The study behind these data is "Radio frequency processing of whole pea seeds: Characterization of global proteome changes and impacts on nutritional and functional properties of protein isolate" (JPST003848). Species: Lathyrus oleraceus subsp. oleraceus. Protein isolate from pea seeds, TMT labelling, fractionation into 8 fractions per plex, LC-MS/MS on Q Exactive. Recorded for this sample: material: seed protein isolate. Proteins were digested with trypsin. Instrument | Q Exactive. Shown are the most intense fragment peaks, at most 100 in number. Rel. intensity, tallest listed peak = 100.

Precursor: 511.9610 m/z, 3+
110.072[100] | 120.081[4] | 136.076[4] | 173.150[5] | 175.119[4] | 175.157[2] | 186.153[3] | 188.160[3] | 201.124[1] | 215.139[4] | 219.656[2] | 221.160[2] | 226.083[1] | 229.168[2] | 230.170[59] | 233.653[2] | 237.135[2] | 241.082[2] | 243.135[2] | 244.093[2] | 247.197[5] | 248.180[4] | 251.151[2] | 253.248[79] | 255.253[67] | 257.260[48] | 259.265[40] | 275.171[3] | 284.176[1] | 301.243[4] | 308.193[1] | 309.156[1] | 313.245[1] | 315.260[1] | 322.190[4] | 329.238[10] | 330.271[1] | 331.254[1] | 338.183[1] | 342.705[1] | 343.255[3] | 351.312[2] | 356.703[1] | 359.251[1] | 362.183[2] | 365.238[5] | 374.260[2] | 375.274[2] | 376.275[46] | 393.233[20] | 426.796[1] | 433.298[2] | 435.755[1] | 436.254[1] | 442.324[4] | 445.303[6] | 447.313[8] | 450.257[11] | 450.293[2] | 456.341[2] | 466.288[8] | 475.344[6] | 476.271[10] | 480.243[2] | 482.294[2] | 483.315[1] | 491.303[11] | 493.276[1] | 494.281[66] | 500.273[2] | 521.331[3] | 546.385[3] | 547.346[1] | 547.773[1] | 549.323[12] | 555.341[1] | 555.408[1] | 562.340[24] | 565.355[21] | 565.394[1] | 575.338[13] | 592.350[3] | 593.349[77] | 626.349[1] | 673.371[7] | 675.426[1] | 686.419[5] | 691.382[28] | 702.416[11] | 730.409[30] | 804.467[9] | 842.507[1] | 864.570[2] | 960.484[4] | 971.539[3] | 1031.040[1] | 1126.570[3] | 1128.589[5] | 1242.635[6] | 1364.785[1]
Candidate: [TMT6plex]-YTVHIEADK[TMT6plex], probability 0.99
Mods: a TMT 6/10/11-plex tag on the N-terminus and a TMT 6/10/11-plex tag on K9
Formula: C64[13C]8H114N14[15N]2O20
Calculated mass: 1532.8604 Da
Error: +0.5 ppm
Organism: Pisum sativum
Neutral mass: 1532.861 Da
Residues whose order the peaks leave open: none
Fragment assignments: 376.275 = y1 +K[TMT6plex], 491.303 = y2 +D, 562.340 = y3 +A, 691.382 = y4 +E, 804.467 = y5 +I, 393.233 = b1 +[TMT6plex]-Y, 494.281 = b2 +T, 593.349 = b3 +V, 730.409 = b4 +H, 359.251 = y1-NH3, 673.371 = y4-H2O, 476.271 = b2-H2O, 575.338 = b3-H2O, 356.703 = b4-H2O++, 365.238 = a1, 466.288 = a2, 565.355 = a3, 702.416 = a4, 201.124 = internal-TV, 215.139 = internal-IE-CO, 237.135 = internal-VH, 243.135 = internal-IE, 251.151 = internal-HI, 338.183 = internal-TVH, 110.072 = H immonium, 136.076 = Y immonium, 230.170 = intact tag